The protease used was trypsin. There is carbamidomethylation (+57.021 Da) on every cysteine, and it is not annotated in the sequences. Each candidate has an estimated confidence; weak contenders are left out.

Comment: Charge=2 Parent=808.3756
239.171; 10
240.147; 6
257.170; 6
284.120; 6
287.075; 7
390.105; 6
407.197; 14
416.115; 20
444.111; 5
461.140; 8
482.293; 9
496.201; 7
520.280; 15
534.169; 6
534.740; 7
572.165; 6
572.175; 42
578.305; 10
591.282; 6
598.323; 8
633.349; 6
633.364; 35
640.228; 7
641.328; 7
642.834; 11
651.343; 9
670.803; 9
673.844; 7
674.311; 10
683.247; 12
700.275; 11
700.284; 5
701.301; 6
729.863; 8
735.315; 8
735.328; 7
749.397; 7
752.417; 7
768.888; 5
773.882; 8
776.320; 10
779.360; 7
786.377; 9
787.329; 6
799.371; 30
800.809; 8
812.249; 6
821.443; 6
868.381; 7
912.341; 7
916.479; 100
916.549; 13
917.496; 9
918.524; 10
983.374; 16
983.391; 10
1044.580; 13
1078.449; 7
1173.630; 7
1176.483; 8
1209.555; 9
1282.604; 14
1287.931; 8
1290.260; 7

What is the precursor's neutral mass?
1614.737 Da, calculated as (m/z − 1.00728) × 2.

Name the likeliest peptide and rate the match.
AY[Phospho]EQKPADLLMEK
Confidence in the match: 99%

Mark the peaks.
407.197 y3+; 520.280 y4+; 633.364 y5+; 916.479 y8+; 1044.580 y9+; 651.343 y11++; 444.111 b3+; 572.175 b4+; 700.275 b5+; 983.391 b8+; 1209.555 b10+; 670.803 b11++; 735.328 b12++; 578.305 y10-NH3++; 642.834 y11-NH3++; 683.247 b5-NH3+; 1078.449 b9-H2O+; 287.075 a2+; 799.371 p-H2O++

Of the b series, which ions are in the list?
b3, b4, b5, b8, b10, b11 and b12.

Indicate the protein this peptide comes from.
DNA excision repair protein ERCC-1 (ERCC1, P07992), residues 214 to 226.

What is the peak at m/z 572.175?
What appears at m/z 572.175 is b4+, namely the first 4 residues (AYEQ), charge 1+.